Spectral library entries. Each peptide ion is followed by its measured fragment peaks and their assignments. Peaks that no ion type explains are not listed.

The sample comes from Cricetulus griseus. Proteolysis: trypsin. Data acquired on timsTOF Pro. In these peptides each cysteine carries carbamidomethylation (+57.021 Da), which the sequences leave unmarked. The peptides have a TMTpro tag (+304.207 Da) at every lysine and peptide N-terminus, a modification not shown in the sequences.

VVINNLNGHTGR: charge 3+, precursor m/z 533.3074
110.072 = 1000 "Imm-H";
158.093 = 166 "y1-NH3";
333.190 = 217 "y3";
376.289 = 149 "a1";
404.282 = 449 "b1";
475.355 = 56 "a2";
503.351 = 439 "b2";
616.434 = 191 "b3";
624.285 = 56 "y6-NH3";
641.311 = 215 "y6";
730.480 = 92 "b4"
Match probability: 99%